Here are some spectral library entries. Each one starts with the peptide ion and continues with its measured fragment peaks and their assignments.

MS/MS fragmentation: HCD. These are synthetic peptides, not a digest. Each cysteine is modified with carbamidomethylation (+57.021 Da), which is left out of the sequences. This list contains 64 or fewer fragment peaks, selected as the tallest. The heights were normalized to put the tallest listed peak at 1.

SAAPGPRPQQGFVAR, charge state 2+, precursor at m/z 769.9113
peak 115.086 0.03
peak 120.080 0.03 <Imm-F>
peak 129.102 0.20
peak 131.081 0.03 <a2>
peak 155.080 0.03 <PG internal>
peak 158.091 0.04 <y1-NH3>
peak 159.076 0.19 <b2>
peak 175.119 0.36 <y1>
peak 185.091 0.04
peak 186.123 0.03
peak 229.129 0.11 <y2-NH3>
peak 230.113 0.09 <b3>
peak 237.133 0.03
peak 246.155 0.05 <y2>
peak 328.197 0.05 <y3-NH3>
peak 346.157 0.03
peak 391.208 0.07
peak 451.743 0.03 <y8^2+>
peak 469.257 0.07
peak 483.250 0.04
peak 504.769 0.02
peak 524.272 0.04 <b11^2+>
peak 532.786 0.03
peak 549.310 0.04 <y5>
peak 568.307 0.03
peak 569.806 0.06 <y10-NH3^2+>
peak 578.321 0.06 <y10^2+>
peak 597.803 0.05 <b12^2+>
peak 598.312 0.09 <y11-NH3^2+>
peak 598.824 0.04
peak 625.340 0.03
peak 634.348 0.06
peak 637.344 0.08 <b7>
peak 638.339 0.05 <b13-H2O^2+>
peak 646.846 1.00 <y12-NH3^2+>
peak 655.360 0.21 <y12^2+>
peak 677.369 0.03 <y6>
peak 682.367 0.16 <y13-NH3^2+>
peak 690.880 0.05 <y13^2+>
peak 691.373 0.04
peak 748.903 0.11
peak 754.908 0.11
peak 760.906 0.16 <precursor-H2O^2+>
peak 761.406 0.26 <precursor-NH3^2+>
peak 763.994 0.03
peak 775.892 0.03
peak 776.416 0.02
peak 902.485 0.31 <y8>
peak 990.516 0.02 <b10>
peak 1047.535 0.05 <b11>
peak 1064.548 0.03
peak 1138.618 0.07 <y10-NH3>
peak 1139.596 0.03
peak 1166.605 0.06 <a12>
peak 1194.599 0.09 <b12>
peak 1195.621 0.15 <y11-NH3>
peak 1249.710 0.03
peak 1265.678 0.07
peak 1292.685 0.16 <y12-NH3>
peak 1294.664 0.04
peak 1336.707 0.12 <a14>
peak 1364.705 0.16 <b14>
peak 1365.690 0.08
peak 1382.722 0.05
Probability: 99%

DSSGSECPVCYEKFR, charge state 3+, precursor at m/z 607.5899
peak 129.102 0.10
peak 130.050 0.07
peak 133.043 0.07 <Imm-C(cam)>
peak 136.076 0.05 <Imm-Y>
peak 145.061 0.05 <SG internal>
peak 157.061 0.07
peak 157.133 0.05
peak 169.133 0.05
peak 175.071 0.46 <a2>
peak 175.119 0.06 <y1>
peak 185.055 0.12 <b2-H2O>
peak 185.128 0.11
peak 187.144 1.00
peak 203.066 0.24 <b2>
peak 214.082 0.06
peak 215.139 0.94
peak 244.094 0.06
peak 254.077 0.06
peak 272.088 0.18 <b3-H2O>
peak 322.187 0.05 <y2>
peak 328.222 0.22
peak 329.110 0.07 <b4-H2O>
peak 343.124 0.06
peak 399.260 0.07
peak 422.224 0.06
peak 424.220 0.06
peak 450.282 0.05 <y3>
peak 451.714 0.08 <y6^2+>
peak 500.234 0.12
peak 523.299 0.13
peak 528.227 0.07
peak 534.234 0.40
peak 537.252 0.07
peak 540.572 0.05
peak 549.773 0.51 <y8^2+>
peak 579.329 0.06 <y4>
peak 586.310 0.05
peak 595.581 0.05
peak 598.297 0.05
peak 598.811 0.05
peak 599.305 0.06
peak 601.935 0.06
peak 602.286 0.06
peak 621.280 0.07 <y9-NH3^2+>
peak 629.788 0.49 <y9^2+>
peak 652.277 0.13
peak 685.303 0.09 <y10-H2O^2+>
peak 694.310 0.20 <y10^2+>
peak 724.387 0.11
peak 737.826 0.25 <y11^2+>
peak 742.387 0.09 <y5>
peak 757.327 0.05 <y12-H2O^2+>
peak 757.832 0.06 <y12-H2O^2+ isotope>
peak 766.337 0.51 <y12^2+>
peak 788.906 0.06
peak 789.411 0.06
peak 800.846 0.07 <y13-H2O^2+>
peak 801.347 0.08 <y13-NH3^2+>
peak 809.853 0.55 <y13^2+>
peak 815.341 0.47
peak 886.378 0.75
peak 902.419 0.17 <y6>
peak 999.461 0.61
peak 1098.539 0.23 <y8>
Probability: 99%

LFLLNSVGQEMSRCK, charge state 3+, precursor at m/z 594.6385
peak 120.081 0.19 <Imm-F>
peak 129.102 0.03 <y1-H2O>
peak 147.113 0.01 <y1>
peak 186.087 0.01 <GQ internal>
peak 187.144 0.04
peak 199.180 0.05 <LL-CO internal>
peak 202.082 0.01 <NS internal>
peak 215.139 0.05
peak 227.175 0.03 <LL internal>
peak 228.133 0.01 <LN internal>
peak 229.155 0.18
peak 233.165 0.52 <a2>
peak 261.159 0.41 <b2>
peak 307.143 0.02 <y2>
peak 341.219 0.02 <LLN internal>
peak 374.243 0.12 <b3>
peak 385.246 0.02
peak 410.240 0.01
peak 427.259 0.01
peak 428.255 0.02
peak 463.241 0.01 <y3>
peak 498.222 0.04 <y8^2+>
peak 509.311 0.01
peak 546.289 0.01
peak 547.756 0.05 <y9^2+>
peak 550.275 0.03 <y4>
peak 557.278 0.02
peak 562.283 0.01
peak 576.836 0.01
peak 585.341 0.03
peak 586.294 0.02
peak 591.273 0.12 <y10^2+>
peak 639.289 0.01 <y11-H2O^2+>
peak 639.783 0.05 <y11-NH3^2+>
peak 648.294 0.41 <y11^2+>
peak 655.415 0.01
peak 675.366 0.03
peak 681.317 0.03 <y5>
peak 696.325 0.04 <y12-NH3^2+>
peak 704.837 0.55 <y12^2+>
peak 710.318 0.01
peak 732.440 0.02
peak 733.441 0.02
peak 752.374 0.02 <y13-H2O^2+>
peak 752.866 0.06 <y13-NH3^2+>
peak 760.438 0.01
peak 761.378 1.00 <y13^2+>
peak 774.435 0.02
peak 810.356 0.03 <y6>
peak 826.401 0.02 <y14-NH3^2+>
peak 831.522 0.01
peak 832.527 0.01
peak 834.913 0.21 <y14^2+>
peak 861.468 0.05
peak 938.412 0.02 <y7>
peak 941.527 0.02
peak 958.535 0.02
peak 959.539 0.07
peak 974.550 0.03
peak 995.438 0.10 <y8>
peak 1002.618 0.02
peak 1094.504 0.02 <y9>
peak 1181.533 0.01 <y10>
peak 1295.585 0.02 <y11>
Probability: 99%